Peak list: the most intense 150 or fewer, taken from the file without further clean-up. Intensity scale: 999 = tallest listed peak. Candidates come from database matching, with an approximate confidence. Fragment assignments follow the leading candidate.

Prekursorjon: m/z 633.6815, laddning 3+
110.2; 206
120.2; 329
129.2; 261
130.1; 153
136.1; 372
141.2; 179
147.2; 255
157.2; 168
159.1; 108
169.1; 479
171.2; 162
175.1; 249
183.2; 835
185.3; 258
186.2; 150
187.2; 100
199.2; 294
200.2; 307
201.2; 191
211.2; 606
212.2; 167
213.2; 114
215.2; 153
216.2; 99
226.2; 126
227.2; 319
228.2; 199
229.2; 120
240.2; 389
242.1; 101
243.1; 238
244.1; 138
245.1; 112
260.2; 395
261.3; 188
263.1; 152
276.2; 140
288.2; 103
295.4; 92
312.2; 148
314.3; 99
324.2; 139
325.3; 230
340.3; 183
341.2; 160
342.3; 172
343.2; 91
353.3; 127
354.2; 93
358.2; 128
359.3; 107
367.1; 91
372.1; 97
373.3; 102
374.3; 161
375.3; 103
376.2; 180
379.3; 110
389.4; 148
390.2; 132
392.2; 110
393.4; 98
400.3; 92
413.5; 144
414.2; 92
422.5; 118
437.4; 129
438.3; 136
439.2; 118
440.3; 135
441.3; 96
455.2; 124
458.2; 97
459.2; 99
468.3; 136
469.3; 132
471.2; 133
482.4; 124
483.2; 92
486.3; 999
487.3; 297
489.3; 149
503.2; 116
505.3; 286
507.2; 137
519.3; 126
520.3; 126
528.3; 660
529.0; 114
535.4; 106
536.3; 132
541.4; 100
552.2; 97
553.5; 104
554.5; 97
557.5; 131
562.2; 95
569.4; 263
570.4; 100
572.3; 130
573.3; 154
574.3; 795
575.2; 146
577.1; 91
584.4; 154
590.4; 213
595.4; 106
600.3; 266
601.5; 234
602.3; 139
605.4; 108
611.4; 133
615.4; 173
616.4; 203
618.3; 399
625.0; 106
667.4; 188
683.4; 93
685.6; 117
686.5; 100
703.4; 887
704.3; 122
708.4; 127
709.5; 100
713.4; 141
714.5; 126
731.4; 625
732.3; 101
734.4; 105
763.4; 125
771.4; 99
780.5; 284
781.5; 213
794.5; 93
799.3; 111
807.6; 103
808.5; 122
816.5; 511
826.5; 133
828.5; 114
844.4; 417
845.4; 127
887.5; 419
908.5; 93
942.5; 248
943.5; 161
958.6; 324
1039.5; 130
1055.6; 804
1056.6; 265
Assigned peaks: y1 175.1, b2 243.1, y2 276.2, b3-H2O or y3-NH3 372.1, y3 389.4, b4 505.3, y10++ 528.3, y5 574.3, y5 isotope 575.2, b5-H2O 600.3, b5 618.3, y6 703.4, y6 isotope 704.3, b6-H2O 713.4, b6 731.4, b6 isotope 732.3, y7 816.5, b7-H2O 826.5, b7 844.4, b7 isotope 845.4, y8 887.5, y9 958.6, y10 1055.6, y10 isotope 1056.6
Plausible peptides:
1. LEM[Oxidation]DILIPAALEGQITR (prob. 0.99)
Precursor error: +2.3 ppm; Matched intensity: 28%; Backbone bonds with an ion: 13 of 16; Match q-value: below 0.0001; Order taken from the database: L1-E2, M3-D4, G13-Q14

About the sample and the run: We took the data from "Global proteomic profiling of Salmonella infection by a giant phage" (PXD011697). Origin (species): Salmonella phage SPN3US. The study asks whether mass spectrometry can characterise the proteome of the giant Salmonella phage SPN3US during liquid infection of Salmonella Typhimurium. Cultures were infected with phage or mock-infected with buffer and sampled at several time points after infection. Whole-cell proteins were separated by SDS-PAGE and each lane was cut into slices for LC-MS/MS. Recorded for this sample: material: cells; medium: M9CA medium with glucose. The protease here was trypsin. Measurements were performed with Orbitrap Fusion Lumos as the instrument. Fragment m/z values are accurate only to about 0.5.